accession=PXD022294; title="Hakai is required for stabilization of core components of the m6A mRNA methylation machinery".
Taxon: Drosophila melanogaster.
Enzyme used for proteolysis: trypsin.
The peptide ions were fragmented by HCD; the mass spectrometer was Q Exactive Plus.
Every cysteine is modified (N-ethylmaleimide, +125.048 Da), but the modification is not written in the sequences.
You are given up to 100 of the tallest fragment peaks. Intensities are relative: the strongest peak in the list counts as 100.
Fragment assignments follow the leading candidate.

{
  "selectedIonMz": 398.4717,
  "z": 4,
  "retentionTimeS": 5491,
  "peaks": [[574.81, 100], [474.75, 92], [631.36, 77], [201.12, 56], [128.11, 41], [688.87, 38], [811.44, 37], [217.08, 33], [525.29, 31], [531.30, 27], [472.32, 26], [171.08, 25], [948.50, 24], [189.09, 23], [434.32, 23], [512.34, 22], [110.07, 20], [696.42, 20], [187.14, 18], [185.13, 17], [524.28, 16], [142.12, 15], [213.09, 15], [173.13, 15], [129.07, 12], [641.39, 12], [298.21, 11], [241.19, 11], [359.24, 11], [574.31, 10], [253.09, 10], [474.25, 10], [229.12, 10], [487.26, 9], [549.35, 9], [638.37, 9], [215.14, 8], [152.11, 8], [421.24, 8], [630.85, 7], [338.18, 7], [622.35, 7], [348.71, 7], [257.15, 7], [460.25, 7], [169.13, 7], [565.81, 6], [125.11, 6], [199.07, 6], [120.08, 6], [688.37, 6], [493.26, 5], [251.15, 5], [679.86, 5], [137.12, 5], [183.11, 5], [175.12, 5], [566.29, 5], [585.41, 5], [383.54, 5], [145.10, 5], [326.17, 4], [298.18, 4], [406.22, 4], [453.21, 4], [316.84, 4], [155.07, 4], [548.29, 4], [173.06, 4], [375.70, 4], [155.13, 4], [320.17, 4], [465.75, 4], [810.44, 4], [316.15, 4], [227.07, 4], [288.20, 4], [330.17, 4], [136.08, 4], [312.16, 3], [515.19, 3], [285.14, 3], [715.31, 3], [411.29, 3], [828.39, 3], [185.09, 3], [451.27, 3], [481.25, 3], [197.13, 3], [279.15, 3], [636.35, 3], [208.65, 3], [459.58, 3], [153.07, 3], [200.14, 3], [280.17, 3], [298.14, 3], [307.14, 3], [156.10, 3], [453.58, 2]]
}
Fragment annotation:
* 185.13 = y1
* 298.21 = y2
* 434.32 = y3
* 549.35 = y4
* 696.42 = y5
* 348.71 = y5²⁺
* 811.44 = y6
* 406.22 = y6²⁺
* 948.50 = y7
* 474.75 = y7²⁺
* 316.84 = y7³⁺
* 531.30 = y8²⁺
* 574.81 = y9²⁺
* 383.54 = y9³⁺
* 631.36 = y10²⁺
* 421.24 = y10³⁺
* 688.87 = y11²⁺
* 459.58 = y11³⁺
* 493.26 = y12³⁺
* 215.14 = b2
* 330.17 = b3
* 465.75 = y7-H2O²⁺
* 565.81 = y9-H2O²⁺
* 566.29 = y9-NH3²⁺
* 622.35 = y10-H2O²⁺
* 679.86 = y11-H2O²⁺
* 197.13 = b2-H2O
* 312.16 = b3-H2O
* 187.14 = a2
* 173.13 = int LS-CO
* 183.11 = int LS-H2O
* 189.09 = int TD-CO
* 199.07 = int TD-H2O
* 201.12 = int LS
* 217.08 = int TD
* 229.12 = int DL
* 251.15 = int IH
* 253.09 = int HD
* 298.14 = int DLS-H2O
* 316.15 = int DLS
* 320.17 = int SIH-H2O
* 338.18 = int SIH
* 451.27 = int LSIH
* 453.21 = int SIHD
* 515.19 = int HDFD
* 110.07 = immonium H
* 120.08 = immonium F
Proposed peptide: LTDLSIHDFDK(+8)LR(+10)
ID confidence: almost certain, 99%
Modifications: a heavy SILAC label on K11 and a heavy SILAC label on R13
Calculated monoisotopic mass: 1589.8532 Da
Mass error: +2.8 ppm
Backbone bonds with an ion: 12 of 12
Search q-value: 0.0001
Measured neutral mass: 1589.858 Da